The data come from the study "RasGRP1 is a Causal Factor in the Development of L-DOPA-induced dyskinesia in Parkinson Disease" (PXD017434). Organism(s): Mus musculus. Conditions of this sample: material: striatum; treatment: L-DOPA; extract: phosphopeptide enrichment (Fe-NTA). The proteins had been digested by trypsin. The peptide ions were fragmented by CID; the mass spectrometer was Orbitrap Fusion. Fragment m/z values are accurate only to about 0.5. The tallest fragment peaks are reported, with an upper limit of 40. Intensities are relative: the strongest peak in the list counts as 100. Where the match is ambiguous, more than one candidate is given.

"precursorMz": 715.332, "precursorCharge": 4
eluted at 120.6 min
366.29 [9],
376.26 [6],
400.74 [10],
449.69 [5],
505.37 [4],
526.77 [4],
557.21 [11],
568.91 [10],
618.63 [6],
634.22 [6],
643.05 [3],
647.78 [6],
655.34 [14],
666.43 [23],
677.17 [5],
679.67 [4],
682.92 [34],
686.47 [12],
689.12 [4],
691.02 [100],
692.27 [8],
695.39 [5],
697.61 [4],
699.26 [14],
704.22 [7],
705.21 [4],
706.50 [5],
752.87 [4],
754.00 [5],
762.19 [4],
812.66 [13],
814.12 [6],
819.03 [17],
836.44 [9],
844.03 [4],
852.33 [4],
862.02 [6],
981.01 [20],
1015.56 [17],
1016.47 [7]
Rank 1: [+229.1629]-SVS[+79.9663]PGVTQAVVEEHC[+57.0215]AS[+79.9663]PEEK[+229.1629]
Confidence: 75%
Could also be: [+229.1629]-S[+79.9663]VSPGVTQAVVEEHC[+57.0215]AS[+79.9663]PEEK[+229.1629], 10%; anything else, 15%
Positional isomers that this scan does not fully resolve.
Taxon: Mus musculus
Peak identities (first sequence): y(1) = 376.26 | y(2) = 505.37 | y(4)^2+ = 366.29 | y(5)^2+ = 449.69 | y(11)^2+ = 812.66 | y(12)^2+ = 862.02 | b(6) = 836.44 | b(16)^2+ = 981.01 | y(5)-H3PO4^2+ = 400.74 | b(17)-H3PO4^2+ = 1015.56 | precursor-H3PO4^4+ = 691.02